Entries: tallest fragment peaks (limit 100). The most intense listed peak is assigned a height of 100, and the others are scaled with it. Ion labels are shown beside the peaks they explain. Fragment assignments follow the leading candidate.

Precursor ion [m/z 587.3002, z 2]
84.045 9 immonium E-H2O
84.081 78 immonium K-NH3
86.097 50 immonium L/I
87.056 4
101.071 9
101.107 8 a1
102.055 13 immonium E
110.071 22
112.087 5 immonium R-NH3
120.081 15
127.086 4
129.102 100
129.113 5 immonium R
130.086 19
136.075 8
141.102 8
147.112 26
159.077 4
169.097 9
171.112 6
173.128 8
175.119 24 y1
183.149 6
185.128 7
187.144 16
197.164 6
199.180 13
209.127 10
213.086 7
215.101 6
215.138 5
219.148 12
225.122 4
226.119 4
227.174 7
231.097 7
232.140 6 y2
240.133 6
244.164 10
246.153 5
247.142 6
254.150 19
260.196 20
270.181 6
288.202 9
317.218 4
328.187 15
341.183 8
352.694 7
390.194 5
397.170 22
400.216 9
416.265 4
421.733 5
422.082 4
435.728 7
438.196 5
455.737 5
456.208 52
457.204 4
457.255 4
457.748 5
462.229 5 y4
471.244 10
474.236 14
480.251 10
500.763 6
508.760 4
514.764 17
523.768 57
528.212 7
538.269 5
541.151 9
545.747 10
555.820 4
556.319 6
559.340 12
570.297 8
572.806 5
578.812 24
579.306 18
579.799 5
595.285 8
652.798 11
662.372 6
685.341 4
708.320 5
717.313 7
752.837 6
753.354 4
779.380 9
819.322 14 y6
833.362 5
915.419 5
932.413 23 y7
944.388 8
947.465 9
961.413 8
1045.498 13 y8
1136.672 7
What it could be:
#1 KLLC[+125.0477]ETEGR | 90%
Mods: N-ethylmaleimide on C4
Elemental formula: C49H84N14O17S
Monoisotopic mass: 1172.5860 Da
Mass error: -0.1 ppm
Bonds covered: 6 of 8
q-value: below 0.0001
Protein match: Myosin-binding protein C, cardiac-type (Mybpc3, P56741)
Taxon: Rattus norvegicus
Neutral mass: 1172.586 Da

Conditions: Sample organism: Rattus norvegicus. Sample details: material: cardiac mitochondria; treatment: ex vivo ischemia-reperfusion; medium: hyperglycemic Krebs-Henseleit buffer. Proteins were subjected to digestion with trypsin. The experiment used Q Exactive HF as its mass spectrometer.